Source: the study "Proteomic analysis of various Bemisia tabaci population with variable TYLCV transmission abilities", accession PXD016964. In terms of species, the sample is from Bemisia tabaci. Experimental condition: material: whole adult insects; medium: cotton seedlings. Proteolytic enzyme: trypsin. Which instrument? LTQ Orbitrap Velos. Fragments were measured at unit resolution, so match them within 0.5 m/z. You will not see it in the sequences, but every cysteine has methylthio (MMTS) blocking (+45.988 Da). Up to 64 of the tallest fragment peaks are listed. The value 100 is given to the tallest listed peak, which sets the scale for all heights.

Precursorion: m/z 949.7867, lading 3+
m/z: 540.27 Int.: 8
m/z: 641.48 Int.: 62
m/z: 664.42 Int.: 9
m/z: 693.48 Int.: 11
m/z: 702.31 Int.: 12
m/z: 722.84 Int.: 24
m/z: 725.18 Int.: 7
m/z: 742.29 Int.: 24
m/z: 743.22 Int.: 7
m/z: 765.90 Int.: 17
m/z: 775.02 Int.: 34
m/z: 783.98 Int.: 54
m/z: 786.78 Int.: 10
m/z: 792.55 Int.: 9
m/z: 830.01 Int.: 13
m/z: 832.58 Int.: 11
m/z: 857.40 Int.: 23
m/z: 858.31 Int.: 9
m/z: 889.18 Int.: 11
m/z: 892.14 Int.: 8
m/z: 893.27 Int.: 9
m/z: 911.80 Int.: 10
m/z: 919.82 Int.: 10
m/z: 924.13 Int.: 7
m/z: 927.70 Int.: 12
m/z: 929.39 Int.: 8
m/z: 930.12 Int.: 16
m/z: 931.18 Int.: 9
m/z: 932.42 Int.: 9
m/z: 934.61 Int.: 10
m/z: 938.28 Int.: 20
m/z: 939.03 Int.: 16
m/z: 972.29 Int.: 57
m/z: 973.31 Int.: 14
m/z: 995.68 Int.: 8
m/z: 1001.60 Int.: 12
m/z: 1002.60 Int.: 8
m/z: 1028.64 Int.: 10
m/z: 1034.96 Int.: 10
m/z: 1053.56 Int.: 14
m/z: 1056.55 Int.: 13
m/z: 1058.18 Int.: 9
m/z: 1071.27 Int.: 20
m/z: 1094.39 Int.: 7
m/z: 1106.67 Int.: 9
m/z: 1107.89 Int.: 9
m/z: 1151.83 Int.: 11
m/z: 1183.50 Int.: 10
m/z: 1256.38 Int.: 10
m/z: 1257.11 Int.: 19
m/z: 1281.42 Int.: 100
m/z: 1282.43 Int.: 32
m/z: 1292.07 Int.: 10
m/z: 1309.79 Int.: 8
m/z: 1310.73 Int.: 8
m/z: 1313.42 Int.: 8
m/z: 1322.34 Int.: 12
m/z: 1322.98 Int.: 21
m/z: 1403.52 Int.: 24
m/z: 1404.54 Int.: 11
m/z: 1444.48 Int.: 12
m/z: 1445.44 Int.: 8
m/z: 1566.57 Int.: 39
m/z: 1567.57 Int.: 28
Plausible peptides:
1. HGGLSLVQTTDFFYPLVDDPYM(ox)MGK	85%
2. HGGLSLVQTTDFFYPLVDDPYMM(ox)GK	15%
Positional isomers that this scan does not fully resolve.
PTMs: oxidation on M22; Chemical formula: C130H191N29O39S2; Theoretical neutral mass: 2846.3295 Da; Mass error: +3.1 ppm; Matched intensity: 72%; Bonds covered: 15 of 24; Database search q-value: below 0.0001; Source protein: Selenide, water dikinase (BEMITA_LOCUS7191, A0A9P0AD62); Protein's organism: Bemisia tabaci; Measured neutral mass: 2846.338 Da; Order not shown by the fragments: H1-V7, D11-F12, P20-Y21, G24-K25
Fragment annotation (best match):
mz,ion
641.48,y11++
664.42,b7+
693.48,b13-H2O++
702.31,b13++
722.84,y12++
725.18,y6-NH3+
742.29,y6+
743.22,y6+ 13C
775.02,b14-H2O++
783.98,b14++
832.58,b15++
857.40,y7+
858.31,y7+ 13C
889.18,b16++
893.27,b9+
927.70,y15++
929.39,b17-H2O++
938.28,b17++
972.29,y8+
973.31,y8+ 13C
1028.64,y17++
1053.56,b19++
1071.27,y9+
1183.50,b21++
1256.38,b12+
1257.11,b22++
1281.42,y11+
1282.43,y11+ 13C
1322.98,b23++
1403.52,b13+
1404.54,b13+ 13C
1444.48,y12+
1445.44,y12+ 13C
1566.57,b14+
1567.57,b14+ 13C